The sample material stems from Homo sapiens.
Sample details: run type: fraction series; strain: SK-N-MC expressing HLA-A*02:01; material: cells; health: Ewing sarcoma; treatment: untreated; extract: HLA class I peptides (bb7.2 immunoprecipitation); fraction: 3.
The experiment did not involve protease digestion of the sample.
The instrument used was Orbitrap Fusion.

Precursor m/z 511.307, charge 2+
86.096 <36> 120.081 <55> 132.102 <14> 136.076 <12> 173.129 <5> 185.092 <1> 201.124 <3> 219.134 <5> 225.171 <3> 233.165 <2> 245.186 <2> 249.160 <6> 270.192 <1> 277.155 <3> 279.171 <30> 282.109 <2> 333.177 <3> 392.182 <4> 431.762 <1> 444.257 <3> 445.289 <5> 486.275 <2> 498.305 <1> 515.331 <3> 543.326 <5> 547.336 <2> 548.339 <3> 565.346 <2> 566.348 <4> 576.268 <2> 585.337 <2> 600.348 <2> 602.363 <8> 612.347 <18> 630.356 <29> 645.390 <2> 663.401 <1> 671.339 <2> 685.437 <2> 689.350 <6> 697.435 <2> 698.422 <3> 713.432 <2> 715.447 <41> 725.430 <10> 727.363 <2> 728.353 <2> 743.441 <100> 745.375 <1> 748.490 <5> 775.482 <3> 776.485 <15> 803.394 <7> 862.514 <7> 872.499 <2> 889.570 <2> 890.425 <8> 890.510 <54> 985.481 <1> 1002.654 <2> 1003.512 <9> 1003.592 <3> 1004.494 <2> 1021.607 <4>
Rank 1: RISSVSIFL, probability 99%
Elemental formula: C47H80N12O13
Calculated mass: 1020.5968 Da
Explained intensity: 74%
Bond coverage: 6 of 8
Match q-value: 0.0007
Protein: Type 2 DNA topoisomerase 6 subunit B-like (TOP6BL, Q8N6T0)
Taxon: Homo sapiens
Stretches of unproven order: R1-I2
Matched peaks:
86.096 <36>(imm. L/I) 120.081 <55>(imm. F) 132.102 <14>(y1) 136.076 <12>(unassigned) 173.129 <5>(int. IS-CO) 185.092 <1>(unassigned) 201.124 <3>(int. IS) 219.134 <5>(unassigned) 225.171 <3>(unassigned) 233.165 <2>(unassigned) 245.186 <2>(unassigned) 249.160 <6>(unassigned) 270.192 <1>(b2) 277.155 <3>(unassigned) 279.171 <30>(y2) 282.109 <2>(unassigned) 333.177 <3>(unassigned) 392.182 <4>(unassigned) 431.762 <1>(unassigned) 444.257 <3>(b4) 445.289 <5>(unassigned) 486.275 <2>(unassigned) 498.305 <1>(unassigned) 515.331 <3>(a5) 543.326 <5>(b5) 547.336 <2>(unassigned) 548.339 <3>(unassigned) 565.346 <2>(unassigned) 566.348 <4>(unassigned) 576.268 <2>(unassigned) 585.337 <2>(unassigned) 600.348 <2>(unassigned) 602.363 <8>(a6) 612.347 <18>(b6-H2O) 630.356 <29>(b6) 645.390 <2>(unassigned) 663.401 <1>(unassigned) 671.339 <2>(unassigned) 685.437 <2>(unassigned) 689.350 <6>(unassigned) 697.435 <2>(unassigned) 698.422 <3>(unassigned) 713.432 <2>(unassigned) 715.447 <41>(a7) 725.430 <10>(b7-H2O) 727.363 <2>(unassigned) 728.353 <2>(unassigned) 743.441 <100>(b7) 745.375 <1>(unassigned) 748.490 <5>(unassigned) 775.482 <3>(unassigned) 776.485 <15>(unassigned) 803.394 <7>(unassigned) 862.514 <7>(a8) 872.499 <2>(b8-H2O) 889.570 <2>(unassigned) 890.425 <8>(unassigned) 890.510 <54>(b8) 985.481 <1>(unassigned) 1002.654 <2>(unassigned) 1003.512 <9>(unassigned) 1003.592 <3>(unassigned) 1004.494 <2>(unassigned) 1021.607 <4>(precursor)
Likely co-fragmented peptide: YLDPSLNSL (2+), giving y2 219.134, b2 277.155, y3 333.177, b3 392.182, b5 576.268, b6 689.350, y7 745.375, b7 803.394, b8 890.425